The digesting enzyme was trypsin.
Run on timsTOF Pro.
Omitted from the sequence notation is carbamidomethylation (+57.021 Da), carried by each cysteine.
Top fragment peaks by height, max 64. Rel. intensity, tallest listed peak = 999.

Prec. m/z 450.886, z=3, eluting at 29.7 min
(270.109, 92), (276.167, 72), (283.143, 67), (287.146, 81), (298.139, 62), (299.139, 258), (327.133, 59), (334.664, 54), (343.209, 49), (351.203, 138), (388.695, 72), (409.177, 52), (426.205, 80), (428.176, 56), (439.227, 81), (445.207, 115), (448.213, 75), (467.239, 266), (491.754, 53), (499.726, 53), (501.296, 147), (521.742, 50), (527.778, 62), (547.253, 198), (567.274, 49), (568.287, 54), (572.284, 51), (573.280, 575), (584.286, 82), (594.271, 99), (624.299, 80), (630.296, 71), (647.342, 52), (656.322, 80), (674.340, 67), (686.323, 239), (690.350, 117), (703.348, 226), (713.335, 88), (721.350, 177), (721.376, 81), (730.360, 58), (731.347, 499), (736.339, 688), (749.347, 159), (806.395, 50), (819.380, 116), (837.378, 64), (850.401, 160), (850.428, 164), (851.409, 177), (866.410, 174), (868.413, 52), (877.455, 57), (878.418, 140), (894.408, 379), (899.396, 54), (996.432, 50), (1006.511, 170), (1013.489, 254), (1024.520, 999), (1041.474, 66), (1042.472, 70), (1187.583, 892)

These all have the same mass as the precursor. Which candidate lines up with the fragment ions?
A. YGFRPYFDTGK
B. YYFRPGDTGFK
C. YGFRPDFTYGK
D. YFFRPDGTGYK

YYFRPGDTGFK, option B. In terms of matched b and y ions, the counts are 2 for A, 11 for B, 2 for C and 2 for D.

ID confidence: 99%
Peaks accounted for: 1024.520 y9 | 1187.583 y10 | 467.239 YFR internal | 299.139 a2 | 703.348 y7-H2O | 721.350 y7 | 1006.511 y9-H2O | 351.203 y3 | 445.207 precursor-NH3+++ | 270.109 PGD internal | 439.227 y8++ | 624.299 y6 | 630.296 b4 | 327.133 b2 | 877.455 y8 | 428.176 PGDTG internal | 899.396 b7 | 567.274 y5